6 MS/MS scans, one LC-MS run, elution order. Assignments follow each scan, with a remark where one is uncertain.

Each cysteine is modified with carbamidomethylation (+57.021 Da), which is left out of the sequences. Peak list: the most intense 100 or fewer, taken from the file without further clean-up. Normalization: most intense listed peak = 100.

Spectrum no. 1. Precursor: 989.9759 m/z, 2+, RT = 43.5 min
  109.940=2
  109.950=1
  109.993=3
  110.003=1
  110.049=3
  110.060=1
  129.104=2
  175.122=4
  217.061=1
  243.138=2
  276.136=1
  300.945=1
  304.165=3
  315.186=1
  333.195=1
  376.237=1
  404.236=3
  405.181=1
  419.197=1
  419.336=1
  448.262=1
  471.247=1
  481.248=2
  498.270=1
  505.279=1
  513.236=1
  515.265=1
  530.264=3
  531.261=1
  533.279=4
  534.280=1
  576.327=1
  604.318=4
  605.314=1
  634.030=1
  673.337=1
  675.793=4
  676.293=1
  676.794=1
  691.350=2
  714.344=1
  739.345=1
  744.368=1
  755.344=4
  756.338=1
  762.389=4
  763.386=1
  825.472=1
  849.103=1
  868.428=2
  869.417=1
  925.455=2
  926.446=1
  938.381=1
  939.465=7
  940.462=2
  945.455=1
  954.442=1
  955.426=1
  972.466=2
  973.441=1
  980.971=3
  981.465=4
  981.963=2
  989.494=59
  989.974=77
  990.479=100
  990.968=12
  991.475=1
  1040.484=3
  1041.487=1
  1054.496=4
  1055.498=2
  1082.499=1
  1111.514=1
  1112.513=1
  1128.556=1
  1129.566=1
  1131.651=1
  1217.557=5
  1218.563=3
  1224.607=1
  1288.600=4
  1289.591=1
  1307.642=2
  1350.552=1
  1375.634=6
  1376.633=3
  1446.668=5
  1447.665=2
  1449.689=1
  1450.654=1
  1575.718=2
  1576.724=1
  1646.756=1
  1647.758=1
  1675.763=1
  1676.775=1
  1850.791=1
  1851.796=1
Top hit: KGFAEASAYDAID[Dehydrated]GAPEER
Conf.: 90%
Modified residues: dehydration on D13
Ion assignments:
- 175.12: y1
- 276.14: internal-GFA
- 304.17: y2
- 315.19: b3-H2O
- 333.20: b3
- 376.24: a4
- 404.24: b4
- 405.18: internal-GFAE
- 419.20: internal-FAEA
- 513.24: y4-NH3
- 515.27: b5-H2O
- 530.26: y4
- 533.28: b5
- 534.28: b5 M+1
- 604.32: b6
- 673.34: b7-H2O
- 691.35: b7
- 755.34: y7
- 762.39: b8
- 763.39: b8 M+1
- 868.43: y8
- 925.46: b9
- 939.47: y9
- 940.46: y9 M+1
- 980.97: precursor-H2O^2
- 981.47: precursor-H2O^2 M+1
- 981.96: precursor-H2O^2 M+2
- 989.97: precursor^2
- 990.48: precursor^2 M+1
- 1040.48: b10
- 1041.49: b10 M+1
- 1054.50: y10
- 1055.50: y10 M+1
- 1111.51: b11
- 1112.51: b11 M+1
- 1217.56: y11
- 1218.56: y11 M+1
- 1224.61: b12
- 1288.60: y12
- 1375.63: y13
- 1376.63: y13 M+1
- 1446.67: y14
- 1447.67: y14 M+1
- 1449.69: b15
- 1575.72: y15
- 1576.72: y15 M+1
- 1646.76: y16
- 1647.76: y16 M+1

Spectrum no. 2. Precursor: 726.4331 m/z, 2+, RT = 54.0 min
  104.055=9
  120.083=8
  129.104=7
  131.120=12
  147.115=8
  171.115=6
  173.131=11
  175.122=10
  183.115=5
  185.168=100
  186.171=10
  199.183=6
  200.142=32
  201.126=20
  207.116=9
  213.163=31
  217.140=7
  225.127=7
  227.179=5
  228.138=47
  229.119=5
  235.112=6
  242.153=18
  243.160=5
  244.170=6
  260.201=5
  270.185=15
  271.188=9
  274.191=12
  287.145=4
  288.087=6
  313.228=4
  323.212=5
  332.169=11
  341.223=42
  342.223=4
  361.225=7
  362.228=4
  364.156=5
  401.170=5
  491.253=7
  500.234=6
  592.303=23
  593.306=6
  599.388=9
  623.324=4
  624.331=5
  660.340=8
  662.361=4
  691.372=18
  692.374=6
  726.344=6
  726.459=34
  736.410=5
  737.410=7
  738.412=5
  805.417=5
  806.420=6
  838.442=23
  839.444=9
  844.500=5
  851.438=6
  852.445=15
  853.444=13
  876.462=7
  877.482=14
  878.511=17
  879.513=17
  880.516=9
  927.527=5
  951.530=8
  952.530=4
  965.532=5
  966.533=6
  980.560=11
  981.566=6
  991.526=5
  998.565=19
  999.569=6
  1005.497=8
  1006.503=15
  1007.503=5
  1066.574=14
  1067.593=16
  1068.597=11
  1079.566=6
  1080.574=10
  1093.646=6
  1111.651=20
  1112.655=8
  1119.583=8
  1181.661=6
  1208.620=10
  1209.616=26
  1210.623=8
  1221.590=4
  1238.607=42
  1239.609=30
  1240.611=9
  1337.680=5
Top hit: NLIIAT[Dehydrated]GSTPIEIK
Conf.: 80%
Close rivals: NLIIATGS[Dehydrated]TPIEIK, 5%
The fragments leave the site open.
Ion assignments, taking the likeliest candidate:
- 129.10: y1-H2O
- 147.12: y1
- 200.14: a2
- 228.14: b2
- 260.20: y2
- 313.23: a3
- 323.21: b3-H2O
- 341.22: b3
- 342.22: b3 M+1
- 599.39: y5
- 927.53: y9
- 980.56: y10-H2O
- 981.57: y10-H2O M+1
- 998.57: y10
- 999.57: y10 M+1
- 1093.65: y11-H2O
- 1111.65: y11
- 1112.66: y11 M+1

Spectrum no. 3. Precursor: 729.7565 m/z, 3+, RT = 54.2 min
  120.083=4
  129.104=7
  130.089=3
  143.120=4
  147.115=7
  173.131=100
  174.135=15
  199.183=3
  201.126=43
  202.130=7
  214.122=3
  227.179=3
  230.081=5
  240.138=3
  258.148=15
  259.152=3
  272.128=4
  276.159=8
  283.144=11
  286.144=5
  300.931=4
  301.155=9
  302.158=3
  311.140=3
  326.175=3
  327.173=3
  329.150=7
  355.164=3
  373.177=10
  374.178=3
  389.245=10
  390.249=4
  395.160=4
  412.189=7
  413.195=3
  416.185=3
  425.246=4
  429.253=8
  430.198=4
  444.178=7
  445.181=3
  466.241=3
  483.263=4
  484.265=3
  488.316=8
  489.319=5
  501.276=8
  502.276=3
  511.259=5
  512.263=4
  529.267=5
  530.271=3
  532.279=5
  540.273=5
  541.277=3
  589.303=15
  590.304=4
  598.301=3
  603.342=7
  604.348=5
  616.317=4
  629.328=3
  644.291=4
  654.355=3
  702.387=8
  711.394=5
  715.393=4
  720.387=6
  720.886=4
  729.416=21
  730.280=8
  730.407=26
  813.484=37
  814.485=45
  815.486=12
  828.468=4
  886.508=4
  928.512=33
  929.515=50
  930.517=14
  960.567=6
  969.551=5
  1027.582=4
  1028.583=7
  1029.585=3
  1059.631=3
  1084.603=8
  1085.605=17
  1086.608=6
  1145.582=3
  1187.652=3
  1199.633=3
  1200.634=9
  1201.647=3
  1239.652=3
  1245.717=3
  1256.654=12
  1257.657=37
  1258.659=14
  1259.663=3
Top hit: LTNFVANKGELIAIIGPSGSGK picked at isotope +1
Conf.: 65%
Ion assignments:
- 120.08: immonium F
- 129.10: y1-H2O
- 130.09: y1-NH3
- 147.12: y1
- 532.28: y6
- 589.30: y7
- 590.30: y7 M+1
- 702.39: y8
- 729.42: precursor^3
- 886.51: y10
- 1187.65: b11

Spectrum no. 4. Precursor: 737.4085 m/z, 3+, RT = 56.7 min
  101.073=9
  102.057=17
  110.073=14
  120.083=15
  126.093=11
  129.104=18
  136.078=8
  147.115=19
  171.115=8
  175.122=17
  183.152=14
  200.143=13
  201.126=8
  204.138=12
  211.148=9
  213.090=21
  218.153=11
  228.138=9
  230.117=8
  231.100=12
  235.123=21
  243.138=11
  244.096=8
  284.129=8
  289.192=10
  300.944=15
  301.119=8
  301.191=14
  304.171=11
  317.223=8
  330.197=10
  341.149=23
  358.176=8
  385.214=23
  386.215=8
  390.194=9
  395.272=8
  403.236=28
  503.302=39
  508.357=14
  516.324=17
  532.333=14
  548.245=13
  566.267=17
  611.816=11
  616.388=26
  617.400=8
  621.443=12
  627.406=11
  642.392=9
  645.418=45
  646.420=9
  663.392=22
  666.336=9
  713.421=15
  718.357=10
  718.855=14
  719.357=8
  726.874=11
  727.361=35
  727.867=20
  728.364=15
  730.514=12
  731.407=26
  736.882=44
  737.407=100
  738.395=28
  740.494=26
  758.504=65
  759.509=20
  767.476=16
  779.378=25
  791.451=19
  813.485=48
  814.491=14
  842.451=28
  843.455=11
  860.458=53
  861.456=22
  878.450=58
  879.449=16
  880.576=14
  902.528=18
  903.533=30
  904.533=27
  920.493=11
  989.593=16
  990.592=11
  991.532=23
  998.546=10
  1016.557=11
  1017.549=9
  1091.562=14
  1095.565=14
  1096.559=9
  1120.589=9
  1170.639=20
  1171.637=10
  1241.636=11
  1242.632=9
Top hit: unidentified

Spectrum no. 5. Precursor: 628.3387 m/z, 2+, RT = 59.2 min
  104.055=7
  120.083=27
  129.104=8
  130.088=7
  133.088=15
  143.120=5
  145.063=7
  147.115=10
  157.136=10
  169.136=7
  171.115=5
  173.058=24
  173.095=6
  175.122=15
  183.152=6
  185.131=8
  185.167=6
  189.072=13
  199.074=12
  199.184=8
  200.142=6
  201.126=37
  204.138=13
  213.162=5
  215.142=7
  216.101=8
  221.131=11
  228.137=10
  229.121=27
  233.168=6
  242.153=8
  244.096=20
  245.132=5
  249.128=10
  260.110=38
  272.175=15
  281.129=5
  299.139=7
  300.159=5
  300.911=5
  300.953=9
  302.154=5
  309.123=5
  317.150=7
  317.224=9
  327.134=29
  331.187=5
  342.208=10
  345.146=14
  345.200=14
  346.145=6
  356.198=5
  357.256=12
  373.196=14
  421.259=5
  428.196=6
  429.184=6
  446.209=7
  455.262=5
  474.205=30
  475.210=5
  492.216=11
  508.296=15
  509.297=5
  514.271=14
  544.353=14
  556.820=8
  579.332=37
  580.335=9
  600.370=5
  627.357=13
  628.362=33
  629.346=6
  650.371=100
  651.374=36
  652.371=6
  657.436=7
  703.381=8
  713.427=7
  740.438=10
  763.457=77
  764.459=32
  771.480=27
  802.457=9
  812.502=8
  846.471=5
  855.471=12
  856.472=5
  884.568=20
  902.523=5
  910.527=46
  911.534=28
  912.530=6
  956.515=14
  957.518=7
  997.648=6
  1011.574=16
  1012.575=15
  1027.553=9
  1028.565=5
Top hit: DLATDLIIN[Ammonia-loss]ER
Conf.: 40%
Ion assignments:
- 175.12: y1
- 201.13: a2
- 229.12: b2
- 300.16: b3
- 514.27: y4
- 740.44: y6
- 855.47: y7
- 856.47: y7 M+1
- 956.52: y8
- 957.52: y8 M+1
- 1027.55: y9
- 1028.57: y9 M+1

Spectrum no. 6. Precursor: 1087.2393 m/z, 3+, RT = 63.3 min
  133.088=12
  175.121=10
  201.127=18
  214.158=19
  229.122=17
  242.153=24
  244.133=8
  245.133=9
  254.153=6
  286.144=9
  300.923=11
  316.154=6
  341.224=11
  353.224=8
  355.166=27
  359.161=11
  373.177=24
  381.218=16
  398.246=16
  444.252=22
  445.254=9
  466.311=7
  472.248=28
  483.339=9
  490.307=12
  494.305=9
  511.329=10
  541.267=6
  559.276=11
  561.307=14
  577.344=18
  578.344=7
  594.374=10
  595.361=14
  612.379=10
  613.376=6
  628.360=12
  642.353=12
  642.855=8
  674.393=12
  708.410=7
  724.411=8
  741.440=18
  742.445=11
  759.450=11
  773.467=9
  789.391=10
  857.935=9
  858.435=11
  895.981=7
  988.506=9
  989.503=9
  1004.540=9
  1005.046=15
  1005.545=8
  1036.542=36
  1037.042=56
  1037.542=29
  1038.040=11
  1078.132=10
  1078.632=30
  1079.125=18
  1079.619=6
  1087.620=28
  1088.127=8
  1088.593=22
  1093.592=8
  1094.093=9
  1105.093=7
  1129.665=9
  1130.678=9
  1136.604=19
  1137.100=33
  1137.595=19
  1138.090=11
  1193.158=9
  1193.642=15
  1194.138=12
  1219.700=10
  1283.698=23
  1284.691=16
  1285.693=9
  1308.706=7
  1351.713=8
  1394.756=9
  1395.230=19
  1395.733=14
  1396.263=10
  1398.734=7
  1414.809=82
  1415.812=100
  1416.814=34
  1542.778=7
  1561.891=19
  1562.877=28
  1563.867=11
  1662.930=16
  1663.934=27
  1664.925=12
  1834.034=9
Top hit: DLSGVSSTQISLPFITAGSN[Deamidated]GPM[Oxidation]HLEITLTR
Conf.: 95%
Modified residues: deamidation on N20 and oxidation on M23
Ion assignments:
- 175.12: y1
- 201.13: a2
- 229.12: b2
- 244.13: internal-SGV
- 316.15: b3
- 355.17: b4-H2O
- 373.18: b4
- 444.25: a5
- 445.25: internal-SLPF
- 472.25: b5
- 490.31: y4
- 541.27: b6-H2O
- 559.28: b6
- 642.35: y11^2
- 642.86: y11^2 M+1
- 857.94: y16^2
- 858.44: y16^2 M+1
- 988.51: b10
- 989.50: b10 M+1
- 1004.54: y19-CH4SO^2
- 1005.05: y19-CH4SO^2 M+1
- 1005.55: y19-CH4SO^2 M+2
- 1036.54: y19^2
- 1037.04: y19^2 M+1
- 1037.54: y19^2 M+2
- 1038.04: y19^2 M+3
- 1136.60: y21^2
- 1137.10: y21^2 M+1
- 1137.60: y21^2 M+2
- 1138.09: y21^2 M+3
- 1193.16: y22^2
- 1219.70: y11-CH4SO
- 1283.70: y11
- 1284.69: y11 M+1
- 1285.69: y11 M+2
- 1398.73: y12
- 1542.78: y14

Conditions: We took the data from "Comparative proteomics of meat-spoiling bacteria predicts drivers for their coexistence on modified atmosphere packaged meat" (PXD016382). Sample details: material: bacterial cells; medium: meat simulation medium; time: exponential growth phase. The proteins were cleaved with trypsin. MS2 spectra: HCD, acquired on Q Exactive HF-X.